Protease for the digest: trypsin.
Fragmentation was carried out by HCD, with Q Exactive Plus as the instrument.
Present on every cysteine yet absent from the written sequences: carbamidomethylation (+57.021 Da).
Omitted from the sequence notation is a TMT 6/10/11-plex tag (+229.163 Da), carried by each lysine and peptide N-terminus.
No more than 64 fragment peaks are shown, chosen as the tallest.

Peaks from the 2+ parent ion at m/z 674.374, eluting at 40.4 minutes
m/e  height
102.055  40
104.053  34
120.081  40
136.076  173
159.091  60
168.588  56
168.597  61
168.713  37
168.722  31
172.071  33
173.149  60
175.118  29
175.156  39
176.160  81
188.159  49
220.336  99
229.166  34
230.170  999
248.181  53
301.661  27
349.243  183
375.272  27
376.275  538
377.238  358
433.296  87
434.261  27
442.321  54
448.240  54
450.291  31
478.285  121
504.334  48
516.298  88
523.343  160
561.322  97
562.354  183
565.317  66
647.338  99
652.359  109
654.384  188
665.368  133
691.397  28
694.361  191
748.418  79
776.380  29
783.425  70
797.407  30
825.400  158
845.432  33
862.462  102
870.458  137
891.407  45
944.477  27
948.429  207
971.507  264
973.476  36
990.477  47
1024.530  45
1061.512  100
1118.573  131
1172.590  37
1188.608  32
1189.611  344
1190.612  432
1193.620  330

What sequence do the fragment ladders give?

Charge 2+ and m/z 674.374 put the neutral mass of the precursor at 1346.733 Da.

Beginning at water plus a proton (19.018), read the y ions from the C-terminus:
y1 376.275: +357.257 = K(+229.16)
y2 523.343: +147.068 = F
y3 654.384: +131.041 = M
y4 783.425: +129.041 = E
y5 870.458: +87.033 = S
y6 971.507: +101.049 = T
From the final y ion to the whole peptide (MH+): 376.23 = F with the terminal +229.16

We read the b series from the N-terminus, starting from a proton (1.007):
b1 377.238: +376.231 = F with the terminal +229.16
b2 478.285: +101.047 = T
b3 565.317: +87.032 = S
b4 694.361: +129.044 = E
b5 825.400: +131.039 = M
From the last b ion up to MH+ less water: 504.33 = a gap (could be F + K(+229.16), in either order)

The matched peptide reads FTSEMFK and has a calculated mass of 1346.731 Da.

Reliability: 99%
Matched peaks: 376.275 is y1 +K; 523.343 is y2 +F; 654.384 is y3 +M; 783.425 is y4 +E; 870.458 is y5 +S; 971.507 is y6 +T; 377.238 is b1 +F; 478.285 is b2 +T; 565.317 is b3 +S; 694.361 is b4 +E; 825.400 is b5 +M; 349.243 is a1; 450.291 is a2; 797.407 is a5; 665.368 is prec-H2O++; 102.055 is imm. E; 104.053 is imm. M; 120.081 is imm. F; 230.170 is whole tag